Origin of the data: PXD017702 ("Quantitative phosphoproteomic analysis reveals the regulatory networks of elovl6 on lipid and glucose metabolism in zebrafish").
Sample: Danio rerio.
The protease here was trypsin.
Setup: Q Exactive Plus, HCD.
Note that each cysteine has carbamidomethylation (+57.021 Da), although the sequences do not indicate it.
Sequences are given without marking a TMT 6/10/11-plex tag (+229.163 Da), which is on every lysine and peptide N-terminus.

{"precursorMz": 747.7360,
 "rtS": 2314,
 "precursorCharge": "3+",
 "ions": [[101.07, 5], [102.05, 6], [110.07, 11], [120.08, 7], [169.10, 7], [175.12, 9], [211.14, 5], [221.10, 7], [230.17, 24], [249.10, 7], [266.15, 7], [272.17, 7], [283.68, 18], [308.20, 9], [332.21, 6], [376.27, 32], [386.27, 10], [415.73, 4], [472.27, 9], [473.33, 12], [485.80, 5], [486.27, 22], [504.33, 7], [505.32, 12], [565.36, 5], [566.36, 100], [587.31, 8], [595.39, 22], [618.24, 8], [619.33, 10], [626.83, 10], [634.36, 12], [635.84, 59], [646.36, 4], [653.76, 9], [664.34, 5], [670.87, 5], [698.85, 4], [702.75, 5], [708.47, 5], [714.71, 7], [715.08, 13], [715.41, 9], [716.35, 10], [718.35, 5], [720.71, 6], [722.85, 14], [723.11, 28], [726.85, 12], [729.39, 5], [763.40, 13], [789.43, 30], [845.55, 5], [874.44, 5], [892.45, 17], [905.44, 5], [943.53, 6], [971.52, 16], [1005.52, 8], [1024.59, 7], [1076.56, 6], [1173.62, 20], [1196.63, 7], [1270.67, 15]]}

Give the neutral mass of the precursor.
A neutral mass of 2240.186 Da follows from (m/z − 1.00728) × 3.

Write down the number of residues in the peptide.
Residue count: 15.

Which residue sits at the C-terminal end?
Residue: lysine (K).

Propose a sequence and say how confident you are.
RPT[+79.9663]PPLPPALEEEEK
Confidence: near certain, 99%

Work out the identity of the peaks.
102.05 imm E; 169.10 internal PA; 211.14 internal PL; 230.17 whole tag; 266.15 internal PPA; 283.68 b3-H3PO4²⁺; 308.20 internal PPL; 332.21 b4-H3PO4²⁺; 376.27 y1; 386.27 b1; 485.80 b7-H3PO4²⁺; 486.27 b6²⁺; 505.32 y2; 566.36 b3-H3PO4; 587.31 y8²⁺; 626.83 y9-H2O²⁺; 634.36 y3; 635.84 y9²⁺; 664.34 b3; 715.08 precursor-H3PO4³⁺; 763.40 y4; 789.43 y12²⁺; 874.44 y5-H2O; 892.45 y5; 943.53 a6; 971.52 b6; 1005.52 y6; 1076.56 y7; 1173.62 y8; 1270.67 y9

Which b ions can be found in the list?
b1, b3 and b6.